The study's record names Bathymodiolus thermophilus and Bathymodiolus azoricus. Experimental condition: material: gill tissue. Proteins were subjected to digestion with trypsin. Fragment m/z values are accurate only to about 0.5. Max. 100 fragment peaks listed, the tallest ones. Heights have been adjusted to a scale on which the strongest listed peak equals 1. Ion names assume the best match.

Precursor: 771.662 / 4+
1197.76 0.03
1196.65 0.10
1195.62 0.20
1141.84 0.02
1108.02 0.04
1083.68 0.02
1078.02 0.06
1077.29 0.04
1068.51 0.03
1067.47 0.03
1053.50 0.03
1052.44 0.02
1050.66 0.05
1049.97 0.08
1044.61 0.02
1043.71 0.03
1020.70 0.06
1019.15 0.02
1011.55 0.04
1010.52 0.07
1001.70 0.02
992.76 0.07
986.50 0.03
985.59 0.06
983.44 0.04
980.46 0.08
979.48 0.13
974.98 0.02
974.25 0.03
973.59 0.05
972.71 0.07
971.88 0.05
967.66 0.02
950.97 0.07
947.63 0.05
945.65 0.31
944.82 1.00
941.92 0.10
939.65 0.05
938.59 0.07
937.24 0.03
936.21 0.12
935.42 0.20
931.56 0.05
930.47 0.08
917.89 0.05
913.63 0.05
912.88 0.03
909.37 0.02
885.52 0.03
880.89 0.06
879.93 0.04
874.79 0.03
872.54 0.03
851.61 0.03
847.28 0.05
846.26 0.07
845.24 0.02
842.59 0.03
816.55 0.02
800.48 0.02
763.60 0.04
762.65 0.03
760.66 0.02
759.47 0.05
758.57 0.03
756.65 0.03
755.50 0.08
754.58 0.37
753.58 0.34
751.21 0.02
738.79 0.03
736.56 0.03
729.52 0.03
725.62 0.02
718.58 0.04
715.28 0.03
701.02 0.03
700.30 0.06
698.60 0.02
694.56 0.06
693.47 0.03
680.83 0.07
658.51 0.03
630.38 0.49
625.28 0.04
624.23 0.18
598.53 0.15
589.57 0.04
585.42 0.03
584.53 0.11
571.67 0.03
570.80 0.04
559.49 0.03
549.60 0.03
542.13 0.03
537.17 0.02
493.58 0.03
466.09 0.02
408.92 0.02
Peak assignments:
b10++ 598.53
y18+++ 630.38
y7 729.52
y14++ 753.58
y8 816.55
y18++ 944.82
b8 985.59
b8 iso1 986.50
y20++ 1049.97
b10 1195.62
b10 iso1 1196.65
Putative peptide: GKYPYNFDPIPANTHNLPLN(deam)SGLLVLSK [0.65]; alternatively GKYPYNFDPIPANTHN(deam)LPLNSGLLVLSK [0.25]; alternatively GKYPYNFDPIPAN(deam)THNLPLNSGLLVLSK [0.05]
These differ only in where the modification sits.